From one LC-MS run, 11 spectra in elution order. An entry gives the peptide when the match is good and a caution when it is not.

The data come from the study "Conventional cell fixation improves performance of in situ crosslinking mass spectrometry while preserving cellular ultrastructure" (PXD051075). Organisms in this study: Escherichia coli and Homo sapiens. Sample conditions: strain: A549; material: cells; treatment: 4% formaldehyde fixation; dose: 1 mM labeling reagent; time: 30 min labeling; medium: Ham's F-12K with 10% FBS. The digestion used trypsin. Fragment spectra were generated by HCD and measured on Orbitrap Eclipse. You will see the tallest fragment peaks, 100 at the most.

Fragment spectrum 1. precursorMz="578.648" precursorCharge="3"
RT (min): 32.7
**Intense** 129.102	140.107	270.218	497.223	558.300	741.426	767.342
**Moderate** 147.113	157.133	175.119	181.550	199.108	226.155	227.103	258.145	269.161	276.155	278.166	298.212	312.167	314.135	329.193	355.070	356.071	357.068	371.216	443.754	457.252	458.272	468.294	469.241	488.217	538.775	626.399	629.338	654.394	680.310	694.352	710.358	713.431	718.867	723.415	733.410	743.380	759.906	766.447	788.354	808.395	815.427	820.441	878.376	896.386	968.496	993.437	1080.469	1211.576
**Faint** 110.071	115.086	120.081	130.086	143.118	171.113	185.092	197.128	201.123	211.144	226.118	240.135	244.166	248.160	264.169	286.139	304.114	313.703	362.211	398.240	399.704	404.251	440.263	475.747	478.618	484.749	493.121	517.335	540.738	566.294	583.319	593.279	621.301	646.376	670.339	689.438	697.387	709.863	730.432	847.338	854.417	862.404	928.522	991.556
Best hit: K[Propionyl]LPKNEPQNATGAPGR
Reliability: 75%
Assigned peaks: 175.119 (y1), 329.193 (y3), 457.252 (y5), 558.300 (y6), 629.338 (y7), 743.380 (y8), 968.496 (y10), 484.749 (y10^2), 1211.576 (y12), 670.339 (y13^2), 718.867 (y14^2), 298.212 (b2), 766.447 (b6), 991.556 (b8), 312.167 (y3-NH3), 854.417 (y9-NH3), 475.747 (y10-H2O^2), 709.863 (y14-H2O^2), 710.358 (y14-NH3^2), 157.133 (a1), 270.218 (a2), 226.118 (internal-GAP), 469.241 (internal-PKNE), 566.294 (internal-PKNEP), 694.352 (internal-PKNEPQ)

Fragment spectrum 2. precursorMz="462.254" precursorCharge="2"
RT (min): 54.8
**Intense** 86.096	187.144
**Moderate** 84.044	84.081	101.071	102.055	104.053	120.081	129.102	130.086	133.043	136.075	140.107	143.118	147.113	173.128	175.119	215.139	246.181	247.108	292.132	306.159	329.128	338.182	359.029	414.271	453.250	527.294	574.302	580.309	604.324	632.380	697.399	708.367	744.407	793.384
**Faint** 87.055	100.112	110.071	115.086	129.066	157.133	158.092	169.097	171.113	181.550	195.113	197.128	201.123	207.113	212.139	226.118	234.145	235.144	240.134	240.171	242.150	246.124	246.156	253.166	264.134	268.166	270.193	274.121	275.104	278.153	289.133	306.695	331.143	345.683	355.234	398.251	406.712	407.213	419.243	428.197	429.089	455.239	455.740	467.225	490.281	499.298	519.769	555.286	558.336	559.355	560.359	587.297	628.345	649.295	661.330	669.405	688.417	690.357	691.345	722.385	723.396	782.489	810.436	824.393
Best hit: TLQLEYR as its M+1 isotope
Reliability: 80%
Assigned peaks: 175.119 (y1), 338.182 (y2), 467.225 (y3), 580.309 (y4), 708.367 (y5), 215.139 (b2), 158.092 (y1-NH3), 690.357 (y5-H2O), 691.345 (y5-NH3), 345.683 (y5-H2O^2), 197.128 (b2-H2O), 187.144 (a2), 355.234 (internal-LQL), 84.044 (imm. E-H2O), 86.096 (imm. L/I), 101.071 (imm. Q), 102.055 (imm. E), 136.075 (imm. Y)

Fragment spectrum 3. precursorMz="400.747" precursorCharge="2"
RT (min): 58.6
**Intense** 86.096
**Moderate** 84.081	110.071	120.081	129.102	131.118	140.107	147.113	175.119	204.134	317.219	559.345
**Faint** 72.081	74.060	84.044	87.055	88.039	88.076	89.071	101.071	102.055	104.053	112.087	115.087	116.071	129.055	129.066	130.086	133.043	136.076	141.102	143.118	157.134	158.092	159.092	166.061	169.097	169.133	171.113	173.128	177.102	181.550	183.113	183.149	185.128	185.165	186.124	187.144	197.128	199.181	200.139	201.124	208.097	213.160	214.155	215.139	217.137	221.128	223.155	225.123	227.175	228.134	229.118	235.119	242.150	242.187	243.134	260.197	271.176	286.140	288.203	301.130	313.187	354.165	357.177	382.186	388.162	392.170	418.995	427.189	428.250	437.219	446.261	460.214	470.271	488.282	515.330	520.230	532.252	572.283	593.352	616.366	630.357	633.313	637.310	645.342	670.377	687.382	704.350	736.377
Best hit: LQIELGK
Reliability: 80%
Assigned peaks: 147.113 (y1), 204.134 (y2), 317.219 (y3), 446.261 (y4), 559.345 (y5), 242.150 (b2), 129.102 (y1-H2O), 130.086 (y1-NH3), 186.124 (y2-H2O), 428.250 (y4-H2O), 670.377 (y6-NH3), 225.123 (b2-NH3), 214.155 (a2), 84.044 (imm. E-H2O), 84.081 (imm. K-NH3), 86.096 (imm. L/I), 101.071 (imm. Q), 102.055 (imm. E)

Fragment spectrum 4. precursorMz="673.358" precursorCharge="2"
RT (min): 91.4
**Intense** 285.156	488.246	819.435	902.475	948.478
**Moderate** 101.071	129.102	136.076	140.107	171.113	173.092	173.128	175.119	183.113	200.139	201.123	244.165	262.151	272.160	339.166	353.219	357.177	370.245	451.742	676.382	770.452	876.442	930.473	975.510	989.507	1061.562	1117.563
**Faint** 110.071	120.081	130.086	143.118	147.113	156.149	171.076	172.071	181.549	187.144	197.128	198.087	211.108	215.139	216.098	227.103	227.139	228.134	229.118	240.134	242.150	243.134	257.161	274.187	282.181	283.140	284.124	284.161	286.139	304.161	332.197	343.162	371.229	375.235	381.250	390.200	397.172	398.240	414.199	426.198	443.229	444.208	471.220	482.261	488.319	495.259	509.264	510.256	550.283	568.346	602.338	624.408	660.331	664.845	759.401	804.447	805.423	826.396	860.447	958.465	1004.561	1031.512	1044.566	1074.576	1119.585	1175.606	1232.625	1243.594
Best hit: LGNIEFK[Propionyl]PESR
Reliability: 90%
Formula: C60H96N16O19 | Theoretical neutral mass: 1344.7038 Da | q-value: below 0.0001 | Residues the ladder does not order: F6-K7, P8-E9
Assigned peaks: 175.119 (y1), 262.151 (y2), 488.246 (y4), 819.435 (y6), 948.478 (y7), 1061.562 (y8), 1175.606 (y9), 1232.625 (y10), 171.113 (b2), 285.156 (b3), 398.240 (b4), 471.220 (y4-NH3), 930.473 (y7-H2O), 510.256 (b5-NH3), 143.118 (a2), 257.161 (a3), 370.245 (a4), 664.845 (precursor-NH3^2), 339.166 (internal-NIE-H2O), 357.177 (internal-NIE), 390.200 (internal-IEF), 414.199 (internal-GNIE), 120.081 (imm. F)

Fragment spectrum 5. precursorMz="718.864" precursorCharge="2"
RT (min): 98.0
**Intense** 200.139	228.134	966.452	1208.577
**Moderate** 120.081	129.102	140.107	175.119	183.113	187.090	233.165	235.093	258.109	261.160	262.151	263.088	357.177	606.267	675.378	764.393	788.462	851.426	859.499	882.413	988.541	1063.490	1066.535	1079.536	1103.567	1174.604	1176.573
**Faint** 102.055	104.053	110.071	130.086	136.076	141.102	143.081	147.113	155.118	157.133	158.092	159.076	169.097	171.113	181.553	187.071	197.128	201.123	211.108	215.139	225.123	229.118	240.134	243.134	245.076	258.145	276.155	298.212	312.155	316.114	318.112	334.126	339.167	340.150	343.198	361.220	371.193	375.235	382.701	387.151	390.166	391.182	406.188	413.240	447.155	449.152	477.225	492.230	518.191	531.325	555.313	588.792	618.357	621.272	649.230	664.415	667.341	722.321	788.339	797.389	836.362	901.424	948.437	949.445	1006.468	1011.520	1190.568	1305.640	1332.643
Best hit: NIEIDSPYEISR as its M+1 isotope
Reliability: 90%
Formula: C62H98N16O23 | Theoretical neutral mass: 1434.6991 Da | Residues the ladder does not order: N1-I2, Y8-E9
Assigned peaks: 175.119 (y1), 262.151 (y2), 375.235 (y3), 667.341 (y5), 764.393 (y6), 382.701 (y6^2), 851.426 (y7), 966.452 (y8), 1079.536 (y9), 1208.577 (y10), 228.134 (b2), 357.177 (b3), 158.092 (y1-NH3), 948.437 (y8-H2O), 1190.568 (y10-H2O), 211.108 (b2-NH3), 339.167 (b3-H2O), 340.150 (b3-NH3), 200.139 (a2), 390.166 (internal-PYE), 102.055 (imm. E), 136.076 (imm. Y), 949.445 (y8-H2O isotope)

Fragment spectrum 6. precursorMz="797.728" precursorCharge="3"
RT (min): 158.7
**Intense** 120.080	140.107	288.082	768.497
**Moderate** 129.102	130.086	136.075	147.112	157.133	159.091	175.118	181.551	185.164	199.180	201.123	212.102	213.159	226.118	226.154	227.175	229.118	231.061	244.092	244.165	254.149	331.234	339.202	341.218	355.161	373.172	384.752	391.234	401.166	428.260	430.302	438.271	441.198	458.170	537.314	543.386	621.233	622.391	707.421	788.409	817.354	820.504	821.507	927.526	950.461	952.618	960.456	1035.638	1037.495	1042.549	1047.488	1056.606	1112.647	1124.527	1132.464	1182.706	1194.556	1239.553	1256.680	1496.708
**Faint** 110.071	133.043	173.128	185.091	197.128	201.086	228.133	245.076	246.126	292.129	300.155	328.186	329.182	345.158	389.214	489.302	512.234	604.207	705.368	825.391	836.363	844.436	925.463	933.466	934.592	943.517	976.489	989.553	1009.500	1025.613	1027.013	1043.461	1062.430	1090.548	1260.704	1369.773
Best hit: NPMDYPVEDAFC[Carbamidomethyl]K[Propionyl]PQLVK[Propionyl]K
Reliability: 90%
Formula: C108H167N25O32S2 | Theoretical neutral mass: 2390.1650 Da | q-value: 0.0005 | Residues the ladder does not order: N1-P2, M3-D4, P6-V7, E8-A10, P14-Q15
Assigned peaks: 147.112 (y1), 331.234 (y2), 430.302 (y3), 543.386 (y4), 768.497 (y6), 384.752 (y6^2), 952.618 (y7), 1112.647 (y8), 1090.548 (y17^2), 212.102 (b2), 458.170 (b4), 621.233 (b5), 817.354 (b7), 1132.464 (b10), 129.102 (y1-H2O), 130.086 (y1-NH3), 604.207 (b5-NH3), 339.202 (internal-PQL), 341.218 (internal-QLV), 438.271 (internal-PQLV), 441.198 (internal-PVED), 512.234 (internal-PVEDA), 622.391 (internal-PQLVK[Propionyl]), 120.080 (imm. F), 133.043 (imm. C(cam)), 136.075 (imm. Y)

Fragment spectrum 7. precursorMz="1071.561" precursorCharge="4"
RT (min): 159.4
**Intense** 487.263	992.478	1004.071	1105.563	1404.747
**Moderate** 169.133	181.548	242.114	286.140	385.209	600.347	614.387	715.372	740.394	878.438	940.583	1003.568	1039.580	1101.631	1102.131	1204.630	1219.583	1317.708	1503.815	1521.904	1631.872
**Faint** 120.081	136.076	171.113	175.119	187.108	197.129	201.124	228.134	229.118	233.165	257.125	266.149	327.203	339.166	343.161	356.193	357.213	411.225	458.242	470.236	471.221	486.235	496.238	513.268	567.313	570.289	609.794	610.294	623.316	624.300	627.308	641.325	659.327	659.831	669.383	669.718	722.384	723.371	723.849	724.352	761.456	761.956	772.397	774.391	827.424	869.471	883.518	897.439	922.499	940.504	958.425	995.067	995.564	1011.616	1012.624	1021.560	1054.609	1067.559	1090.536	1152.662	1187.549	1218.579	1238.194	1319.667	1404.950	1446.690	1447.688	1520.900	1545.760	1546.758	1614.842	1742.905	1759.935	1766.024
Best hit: FLPREEGPYEVEVTYDGVPVPGSPFPLEAVAPTKPSKVK[Carbamidomethyl]
Reliability: 15%
Runners-up: FLPREEGPYEVEVTYDGVPVPGSPFPLEAVAPTK[Carbamidomethyl]PSKVK (prob. 10%); FLPREEGPYEVEVTYDGVPVPGSPFPLEAVAPTKPSK[Carbamidomethyl]VK (prob. 10%)
The peaks do not settle the modification site.
Assigned peaks under the best match: 1012.624 (y9), 1521.904 (y14), 761.456 (y14^2), 1766.024 (y16), 883.518 (y16^2), 1004.071 (y19^2), 669.718 (y19^3), 1102.131 (y21^2), 772.397 (b6), 1218.579 (b10), 609.794 (b10^2), 659.327 (b11^2), 1446.690 (b12), 723.849 (b12^2), 1545.760 (b13), 187.108 (y1-NH3), 995.067 (y19-H2O^2), 995.564 (y19-NH3^2), 233.165 (a2), 120.081 (imm. F), 136.076 (imm. Y), 659.831 (b11^2 isotope), 761.956 (y14^2 isotope), 1219.583 (b10 isotope), 1447.688 (b12 isotope)

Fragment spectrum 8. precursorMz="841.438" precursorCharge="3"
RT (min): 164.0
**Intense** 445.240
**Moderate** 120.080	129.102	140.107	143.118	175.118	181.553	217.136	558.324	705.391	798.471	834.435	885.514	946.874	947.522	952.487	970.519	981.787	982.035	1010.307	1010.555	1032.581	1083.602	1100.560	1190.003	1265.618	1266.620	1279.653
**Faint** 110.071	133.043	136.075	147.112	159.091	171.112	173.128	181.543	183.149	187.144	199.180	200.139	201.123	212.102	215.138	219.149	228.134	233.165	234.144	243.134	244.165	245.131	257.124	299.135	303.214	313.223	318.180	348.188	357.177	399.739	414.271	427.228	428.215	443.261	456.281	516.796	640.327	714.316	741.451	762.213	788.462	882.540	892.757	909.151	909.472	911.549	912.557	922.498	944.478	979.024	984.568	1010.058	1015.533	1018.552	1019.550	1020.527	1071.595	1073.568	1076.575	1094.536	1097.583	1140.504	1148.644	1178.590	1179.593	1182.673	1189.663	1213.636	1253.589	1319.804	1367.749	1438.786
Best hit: K[Propionyl]KLDSLGLC[Carbamidomethyl]SVSC[Carbamidomethyl]ALEFIPNSK
Reliability: 55%
Runners-up: KK[Propionyl]LDSLGLC[Carbamidomethyl]SVSC[Carbamidomethyl]ALEFIPNSK (prob. 35%)
The peaks do not settle the modification site.
Assigned peaks under the best match: 147.112 (y1), 234.144 (y2), 348.188 (y3), 445.240 (y4), 558.324 (y5), 705.391 (y6), 834.435 (y7), 947.522 (y8), 1018.552 (y9), 1178.590 (y10), 1265.618 (y11), 313.223 (b2), 741.451 (b6), 798.471 (b7), 399.739 (b7^2), 911.549 (b8), 456.281 (b8^2), 1071.595 (b9), 129.102 (y1-H2O), 427.228 (y4-H2O), 428.215 (y4-NH3), 1179.593 (b21-H2O^2), 299.135 (internal-PNS), 120.080 (imm. F), 133.043 (imm. C(cam)), 912.557 (b8 isotope), 1019.550 (y9 isotope), 1266.620 (y11 isotope)

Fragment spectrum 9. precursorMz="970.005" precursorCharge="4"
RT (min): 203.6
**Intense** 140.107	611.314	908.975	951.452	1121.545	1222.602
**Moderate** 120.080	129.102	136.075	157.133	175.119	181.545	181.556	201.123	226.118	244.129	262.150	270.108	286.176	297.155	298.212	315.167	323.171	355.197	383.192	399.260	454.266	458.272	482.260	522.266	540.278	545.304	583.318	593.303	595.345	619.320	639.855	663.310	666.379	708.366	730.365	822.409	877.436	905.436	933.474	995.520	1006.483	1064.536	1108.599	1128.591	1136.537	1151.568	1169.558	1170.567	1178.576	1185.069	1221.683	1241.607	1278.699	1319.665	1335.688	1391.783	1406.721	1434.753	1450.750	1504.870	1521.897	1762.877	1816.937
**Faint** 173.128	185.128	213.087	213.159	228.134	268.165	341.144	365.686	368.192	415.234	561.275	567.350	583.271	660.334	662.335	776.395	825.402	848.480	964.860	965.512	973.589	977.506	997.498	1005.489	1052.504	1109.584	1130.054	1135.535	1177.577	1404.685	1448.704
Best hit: ATAAPAGAPPQPQDLEFTK[Propionyl]LPN[Deamidated]GLVIASLENYSPVSR
Reliability: 40%
Assigned peaks: 175.119 (y1), 262.150 (y2), 458.272 (y4), 545.304 (y5), 822.409 (y7), 951.452 (y8), 1064.536 (y9), 1151.568 (y10), 1222.602 (y11), 1335.688 (y12), 1434.753 (y13), 1816.937 (y17), 908.975 (y17^2), 965.512 (y18^2), 244.129 (b3), 315.167 (b4), 540.278 (b7), 611.314 (b8), 708.366 (b9), 933.474 (b11), 226.118 (b3-H2O), 297.155 (b4-H2O), 522.266 (b7-H2O), 593.303 (b8-H2O), 583.318 (a8), 157.133 (internal-IA-CO), 173.128 (internal-SL-CO), 185.128 (internal-IA), 201.123 (internal-SL), 213.087 (internal-PN[Deamidated]), 213.159 (internal-LV), 268.165 (internal-TK[Propionyl]-H2O), 270.108 (internal-PN[Deamidated]G), 286.176 (internal-TK[Propionyl]), 298.212 (internal-K[Propionyl]L), 323.171 (internal-PPQ), 341.144 (internal-PQD), 383.192 (internal-LPN[Deamidated]G), 399.260 (internal-TK[Propionyl]L), 482.260 (internal-PN[Deamidated]GLV), 583.271 (internal-PQDLE), 595.345 (internal-PN[Deamidated]GLVI), 663.310 (internal-PPQPQD), 120.080 (imm. F), 136.075 (imm. Y)

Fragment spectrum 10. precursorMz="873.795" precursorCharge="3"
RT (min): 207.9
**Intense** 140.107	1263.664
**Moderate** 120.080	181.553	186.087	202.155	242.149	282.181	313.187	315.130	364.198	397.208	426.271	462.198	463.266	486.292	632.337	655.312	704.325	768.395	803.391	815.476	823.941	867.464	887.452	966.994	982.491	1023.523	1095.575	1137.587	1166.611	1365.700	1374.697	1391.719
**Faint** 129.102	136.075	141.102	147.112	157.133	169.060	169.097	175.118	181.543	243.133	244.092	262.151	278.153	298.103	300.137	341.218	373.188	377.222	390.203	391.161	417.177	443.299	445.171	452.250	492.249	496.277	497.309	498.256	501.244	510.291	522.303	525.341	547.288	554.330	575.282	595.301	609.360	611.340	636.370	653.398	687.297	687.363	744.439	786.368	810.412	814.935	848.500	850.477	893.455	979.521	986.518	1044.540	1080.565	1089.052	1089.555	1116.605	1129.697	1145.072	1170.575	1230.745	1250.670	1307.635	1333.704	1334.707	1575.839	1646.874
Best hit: ANEFLEVGK[Propionyl]K[Propionyl]QPALDVLYDVMK
Reliability: 90%
Formula: C120H191N27O36S | Theoretical neutral mass: 2618.3666 Da | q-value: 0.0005 | Residues the ladder does not order: A1-N2, G8-K9
Assigned peaks: 147.112 (y1), 278.153 (y2), 377.222 (y3), 492.249 (y4), 655.312 (y5), 768.395 (y6), 867.464 (y7), 982.491 (y8), 1095.575 (y9), 1166.611 (y10), 1263.664 (y11), 632.337 (y11^2), 1391.719 (y12), 1575.839 (y13), 186.087 (b2), 315.130 (b3), 462.198 (b4), 575.282 (b5), 704.325 (b6), 803.391 (b7), 1044.540 (b9), 129.102 (y1-H2O), 1374.697 (y12-NH3), 687.363 (y12-H2O^2), 169.060 (b2-NH3), 298.103 (b3-NH3), 445.171 (b4-NH3), 687.297 (b6-NH3), 786.368 (b7-NH3), 547.288 (a5), 282.181 (internal-PAL), 341.218 (internal-VGK[Propionyl]), 390.203 (internal-EFL), 391.161 (internal-NEF), 397.208 (internal-PALD), 426.271 (internal-GK[Propionyl]K[Propionyl]), 496.277 (internal-PALDV), 497.309 (internal-K[Propionyl]K[Propionyl]Q), 525.341 (internal-VGK[Propionyl]K[Propionyl]), 554.330 (internal-GK[Propionyl]K[Propionyl]Q), 609.360 (internal-PALDVL), 120.080 (imm. F), 136.075 (imm. Y)

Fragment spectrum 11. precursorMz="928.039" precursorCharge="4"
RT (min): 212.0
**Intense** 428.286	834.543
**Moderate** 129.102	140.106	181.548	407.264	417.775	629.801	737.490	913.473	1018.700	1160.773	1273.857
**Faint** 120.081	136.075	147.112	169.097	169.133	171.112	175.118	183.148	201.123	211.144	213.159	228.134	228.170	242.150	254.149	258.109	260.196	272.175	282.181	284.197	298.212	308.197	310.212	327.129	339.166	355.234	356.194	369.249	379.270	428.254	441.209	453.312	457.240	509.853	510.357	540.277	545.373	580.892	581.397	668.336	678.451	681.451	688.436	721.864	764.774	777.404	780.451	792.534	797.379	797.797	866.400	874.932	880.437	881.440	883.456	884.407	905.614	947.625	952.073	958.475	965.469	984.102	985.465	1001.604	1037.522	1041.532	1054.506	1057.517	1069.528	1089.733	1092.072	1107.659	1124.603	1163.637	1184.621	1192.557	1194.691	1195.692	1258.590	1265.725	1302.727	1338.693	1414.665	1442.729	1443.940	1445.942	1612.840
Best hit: VKPIVAK[Propionyl]LIAALSTPSQQVQESVASC[Carbamidomethyl]LPPLVPAIK
Reliability: 75%
Runners-up: VK[Propionyl]PIVAKLIAALSTPSQQVQESVASC[Carbamidomethyl]LPPLVPAIK (prob. 10%)
The peaks do not settle the modification site.
Assigned peaks under the best match: 147.112 (y1), 260.196 (y2), 428.286 (y4), 737.490 (y7), 369.249 (y7^2), 834.543 (y8), 417.775 (y8^2), 947.625 (y9), 1107.659 (y10), 1194.691 (y11), 1265.725 (y12), 1124.603 (y21^2), 228.170 (b2), 792.534 (b7), 905.614 (b8), 453.312 (b8^2), 1018.700 (b9), 509.853 (b9^2), 1089.733 (b10), 545.373 (b10^2), 1160.773 (b11), 580.892 (b11^2), 1273.857 (b12), 129.102 (y1-H2O), 211.144 (b2-NH3), 308.197 (b3-NH3), 1443.940 (b14-H2O), 169.097 (internal-PA), 171.112 (internal-VA), 201.123 (internal-LS), 213.159 (internal-IV), 228.134 (internal-QV), 258.109 (internal-QE), 282.181 (internal-PAI), 284.197 (internal-IVA), 298.212 (internal-K[Propionyl]L), 310.212 (internal-PIV), 355.234 (internal-VAK[Propionyl]), 356.194 (internal-QQV), 407.264 (internal-PPLV), 441.209 (internal-PSQQ), 540.277 (internal-PSQQV), 668.336 (internal-PSQQVQ), 678.451 (internal-PIVAK[Propionyl]L), 510.357 (b9^2 isotope), 581.397 (b11^2 isotope), 1195.692 (y11 isotope)